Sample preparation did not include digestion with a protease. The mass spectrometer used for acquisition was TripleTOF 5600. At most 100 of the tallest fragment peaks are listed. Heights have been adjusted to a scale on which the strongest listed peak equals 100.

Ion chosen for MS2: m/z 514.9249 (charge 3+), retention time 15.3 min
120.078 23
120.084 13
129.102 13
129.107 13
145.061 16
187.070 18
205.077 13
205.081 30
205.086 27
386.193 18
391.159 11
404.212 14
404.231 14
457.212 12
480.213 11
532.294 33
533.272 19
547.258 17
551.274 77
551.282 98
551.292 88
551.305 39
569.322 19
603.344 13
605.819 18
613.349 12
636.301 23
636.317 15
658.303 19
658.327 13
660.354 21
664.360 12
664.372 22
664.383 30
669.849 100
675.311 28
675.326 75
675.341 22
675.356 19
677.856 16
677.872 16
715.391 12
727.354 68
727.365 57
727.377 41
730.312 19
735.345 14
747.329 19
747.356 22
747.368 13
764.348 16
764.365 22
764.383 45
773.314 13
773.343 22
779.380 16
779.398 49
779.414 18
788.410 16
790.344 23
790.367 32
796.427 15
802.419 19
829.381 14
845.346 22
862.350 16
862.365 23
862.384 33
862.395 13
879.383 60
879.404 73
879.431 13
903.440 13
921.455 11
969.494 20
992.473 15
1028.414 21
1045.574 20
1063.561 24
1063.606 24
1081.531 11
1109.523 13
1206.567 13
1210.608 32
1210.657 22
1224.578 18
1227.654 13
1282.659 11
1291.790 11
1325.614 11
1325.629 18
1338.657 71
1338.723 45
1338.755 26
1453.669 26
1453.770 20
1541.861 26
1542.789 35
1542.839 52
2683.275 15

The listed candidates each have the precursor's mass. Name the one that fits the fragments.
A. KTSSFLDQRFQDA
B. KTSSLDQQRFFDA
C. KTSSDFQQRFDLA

Chosen: A (KTSSFLDQRFQDA).

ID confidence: 99%
Matched peaks: y2 (205.081), y4 (480.213), y5 (636.317), y6 (764.365), y7 (879.404), y8 (992.473), b4 (404.212), b5 (551.282), b6 (664.372), b7 (779.398), b9 (1063.561), b10 (1210.608), b10²⁺ (605.819), b11 (1338.657), b11²⁺ (669.849), b12²⁺ (727.354), y2-H2O (187.070), y6-NH3 (747.329), y7-NH3 (862.365), b5-H2O (533.272), internal-FQD (391.159), Imm-F (120.078)